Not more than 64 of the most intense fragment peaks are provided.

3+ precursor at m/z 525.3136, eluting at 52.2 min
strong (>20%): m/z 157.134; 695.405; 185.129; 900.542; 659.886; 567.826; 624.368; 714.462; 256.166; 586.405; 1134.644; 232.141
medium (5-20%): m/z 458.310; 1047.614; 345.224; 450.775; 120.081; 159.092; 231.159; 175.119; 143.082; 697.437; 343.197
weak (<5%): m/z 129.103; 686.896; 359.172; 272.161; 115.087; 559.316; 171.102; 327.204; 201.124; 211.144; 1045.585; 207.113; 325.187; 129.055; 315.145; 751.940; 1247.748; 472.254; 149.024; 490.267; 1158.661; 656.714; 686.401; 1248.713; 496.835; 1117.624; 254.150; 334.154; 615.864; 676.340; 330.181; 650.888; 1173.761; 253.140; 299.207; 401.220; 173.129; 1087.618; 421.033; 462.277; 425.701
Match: AIAALSFWQKVRLA (0.99)
Modifications: none
Formula: C75H120N20O17
Calculated mass: 1572.9140 Da
Precursor error: +3.1 ppm
Taxon: Homo sapiens
Measured neutral mass: 1572.919 Da
Order taken from the database: V11-R12, L13-A14
Peak annotations: a2 = 157.13, y12^2 = 695.41, b2 = 185.13, y7 = 900.54, y11^2 = 659.89, y9^2 = 567.83, y10^2 = 624.37, y6 = 714.46, b3 = 256.17, y5 = 586.41, y9 = 1134.64, y4 = 458.31, y8 = 1047.61, y7^2 = 450.78, imm. F = 120.08, imm. W = 159.09, internal AA = 143.08, y6-NH3 = 697.44, internal AALS = 343.20, y12-NH3^2 = 686.90, internal ALS = 272.16, internal AA-CO = 115.09, y9-NH3^2 = 559.32, b4 = 327.20, internal LS = 201.12, internal WQ = 315.15, y13^2 = 751.94, b12^2 = 686.40, y9-NH3 = 1117.62, internal ALS-H2O = 254.15, internal FW = 334.15, a4 = 299.21, internal LS-CO = 173.13

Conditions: The sample is from Homo sapiens. Tandem mass spectra were obtained by HCD.